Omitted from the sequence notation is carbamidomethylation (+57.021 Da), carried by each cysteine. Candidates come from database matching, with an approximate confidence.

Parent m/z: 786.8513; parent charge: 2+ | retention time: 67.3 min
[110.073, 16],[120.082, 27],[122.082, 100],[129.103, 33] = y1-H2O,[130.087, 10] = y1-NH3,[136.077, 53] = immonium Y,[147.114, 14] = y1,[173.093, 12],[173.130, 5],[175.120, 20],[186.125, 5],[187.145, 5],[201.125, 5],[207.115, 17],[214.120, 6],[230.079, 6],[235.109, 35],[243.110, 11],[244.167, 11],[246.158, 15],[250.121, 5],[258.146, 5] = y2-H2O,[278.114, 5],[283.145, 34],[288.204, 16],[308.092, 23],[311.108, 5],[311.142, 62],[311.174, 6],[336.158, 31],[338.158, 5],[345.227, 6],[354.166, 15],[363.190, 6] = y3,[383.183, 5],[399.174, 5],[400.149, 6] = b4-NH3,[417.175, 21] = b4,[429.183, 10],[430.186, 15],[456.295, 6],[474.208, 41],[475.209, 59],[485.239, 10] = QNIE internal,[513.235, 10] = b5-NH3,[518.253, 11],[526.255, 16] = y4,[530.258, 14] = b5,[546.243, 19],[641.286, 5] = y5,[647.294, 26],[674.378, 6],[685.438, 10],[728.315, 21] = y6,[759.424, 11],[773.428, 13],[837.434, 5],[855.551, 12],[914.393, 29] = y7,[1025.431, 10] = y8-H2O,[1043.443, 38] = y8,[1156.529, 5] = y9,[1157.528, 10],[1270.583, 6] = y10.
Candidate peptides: {"SSQNIEWSDYSEK": "99%"}
PTMs: none; Molecular formula: C67H97N17O27; Precursor mass error: +8.9 ppm; Taxon: Ixodes scapularis; Observed mass: 1571.688 Da

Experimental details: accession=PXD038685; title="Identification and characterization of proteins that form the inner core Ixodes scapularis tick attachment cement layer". The study's record names Ixodes scapularis and Oryctolagus cuniculus. Laser-captured cement from skin cryosections extracted in urea buffer, reduced (TCEP), alkylated (iodoacetamide), trypsin-digested in solution; nanoflow reversed-phase C18 LC-MS/MS on Easy NanoLC II with Q Exactive, searched against tick and rabbit proteins. The sample: extract: urea protein extract, trypsin digest. The peptides come from proteins digested with trypsin. Tandem mass spectra were obtained on Q Exactive HF.